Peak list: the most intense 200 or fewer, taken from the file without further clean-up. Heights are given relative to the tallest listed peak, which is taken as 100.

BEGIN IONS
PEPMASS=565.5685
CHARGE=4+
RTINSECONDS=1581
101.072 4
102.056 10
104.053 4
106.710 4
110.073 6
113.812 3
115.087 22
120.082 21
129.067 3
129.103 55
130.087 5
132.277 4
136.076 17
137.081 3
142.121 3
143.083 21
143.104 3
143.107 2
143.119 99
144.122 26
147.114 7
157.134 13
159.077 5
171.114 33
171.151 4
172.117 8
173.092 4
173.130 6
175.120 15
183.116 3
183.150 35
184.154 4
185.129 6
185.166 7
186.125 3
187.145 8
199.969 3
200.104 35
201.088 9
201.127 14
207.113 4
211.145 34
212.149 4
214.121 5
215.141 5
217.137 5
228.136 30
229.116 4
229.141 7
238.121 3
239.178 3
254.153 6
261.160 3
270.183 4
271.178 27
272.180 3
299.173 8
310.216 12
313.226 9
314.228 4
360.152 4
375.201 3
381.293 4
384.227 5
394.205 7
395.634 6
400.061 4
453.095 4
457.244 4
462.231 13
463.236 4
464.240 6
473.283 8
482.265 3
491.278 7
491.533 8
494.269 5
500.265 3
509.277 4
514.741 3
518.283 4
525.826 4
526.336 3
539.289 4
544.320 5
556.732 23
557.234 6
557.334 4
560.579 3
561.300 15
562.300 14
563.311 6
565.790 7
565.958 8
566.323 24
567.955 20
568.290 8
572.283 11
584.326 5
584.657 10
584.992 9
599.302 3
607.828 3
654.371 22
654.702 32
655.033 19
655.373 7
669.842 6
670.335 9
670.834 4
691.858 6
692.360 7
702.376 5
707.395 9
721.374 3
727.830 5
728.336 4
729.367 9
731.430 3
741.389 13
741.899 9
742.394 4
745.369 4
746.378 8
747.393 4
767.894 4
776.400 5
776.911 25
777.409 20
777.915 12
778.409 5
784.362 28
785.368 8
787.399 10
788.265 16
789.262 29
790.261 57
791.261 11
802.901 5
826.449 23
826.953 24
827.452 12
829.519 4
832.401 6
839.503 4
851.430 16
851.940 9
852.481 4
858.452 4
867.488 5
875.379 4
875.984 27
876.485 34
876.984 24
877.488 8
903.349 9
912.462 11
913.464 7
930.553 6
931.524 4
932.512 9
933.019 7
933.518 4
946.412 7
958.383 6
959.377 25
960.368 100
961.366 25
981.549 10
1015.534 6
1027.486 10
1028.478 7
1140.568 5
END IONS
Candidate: AAGVPIVVAVNKIDKPDANPDR (99%)
Molecular formula: C99H167N29O31; Calculated mass: 2258.2383 Da; Precursor error: +2.9 ppm; Bonds covered: 15 of 21; Source protein: Translation initiation factor IF-2 (infB, A0A4P6HNW6); Residues: 567-588; Measured neutral mass: 2258.245 Da; Order taken from the database: N11-K12, P16-D17, A18-D21
Matched peaks: b3 200.104, y16^2 M+1 876.485, y18^3 M+1 654.702, int. AGV 228.136, y7 784.362, y16^2 875.984, a4 271.178, y14^2 776.911, y16^2 M+2 876.984, y15^2 M+1 826.953, y15^2 826.449, a2 115.087, y18^3 654.371, b2 143.083, y14^2 M+1 777.409, y18^3 M+2 655.033, y1 175.120, y13^2 741.389, int. VPI 310.216, y15^2 M+2 827.452, y14^2 M+2 777.915, y5 572.283, y8 912.462, y9 1027.486, y17^2 932.512, y16^2 M+3 877.488, y7 M+1 785.368, b4 299.173, y17^2 M+1 933.019, y18^3 M+3 655.373, y8 M+1 913.464, y12^2 M+1 692.360, int. AGV M+1 229.141, y12^2 691.858, int. GVP 254.153, y10 1140.568, y16^3 584.326, int. VAVN 384.227, y17^2 M+2 933.518, y14^3 518.283, int. VVA 270.183, a4 M+1 272.180

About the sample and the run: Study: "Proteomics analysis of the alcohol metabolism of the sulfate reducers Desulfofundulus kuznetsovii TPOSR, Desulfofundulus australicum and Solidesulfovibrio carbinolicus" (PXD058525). Experimental condition: material: cells; genotype: wild type; treatment: electron donor: methanol; dose: 20 mM; medium: sulfate basal medium with cobalt and vitamin B12; time: mid-exponential phase. Digested with trypsin. The mass spectrometer used was Orbitrap Exploris 480, with HCD as the fragmentation method.